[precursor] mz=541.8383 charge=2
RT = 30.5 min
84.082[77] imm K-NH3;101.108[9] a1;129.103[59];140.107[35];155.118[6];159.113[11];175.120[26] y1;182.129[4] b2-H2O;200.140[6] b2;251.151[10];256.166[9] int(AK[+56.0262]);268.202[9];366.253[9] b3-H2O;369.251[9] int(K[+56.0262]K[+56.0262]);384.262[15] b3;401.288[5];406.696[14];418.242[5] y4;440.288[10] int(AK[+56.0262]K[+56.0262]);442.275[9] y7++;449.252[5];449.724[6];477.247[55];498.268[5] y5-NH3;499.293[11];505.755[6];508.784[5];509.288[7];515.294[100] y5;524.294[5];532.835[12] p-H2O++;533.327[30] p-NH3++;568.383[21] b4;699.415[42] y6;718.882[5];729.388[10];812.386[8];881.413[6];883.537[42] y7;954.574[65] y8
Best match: KAK[+56.0262]K[+56.0262]PAATR - good
Modified residues: propionylation on K3 and propionylation on K4
Chemical formula: C48H87N15O13
Calculated mass: 1081.6608 Da
Explained intensity: 64%
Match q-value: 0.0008
Protein match: Histone H1.1 (H1-1, Q02539)
Species: Homo sapiens

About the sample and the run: The biological source of the sample is Homo sapiens. The study asks how pediatric glioma histone H3.3 mutations (K27M, G34R, G34V) affect histone modifications alongside aberrant DNA repair. U2OS cells expressing SNAP-tagged wild-type or mutant H3.3 were extracted, and histone bands were profiled for post-translational modifications by label-free LC-MS/MS, with solvent blanks included. Sample details: strain: U2OS; material: cells (histone gel bands from total extract). Peptides were generated by digestion with trypsin. Spectra from Q Exactive HF, fragmentation method HCD.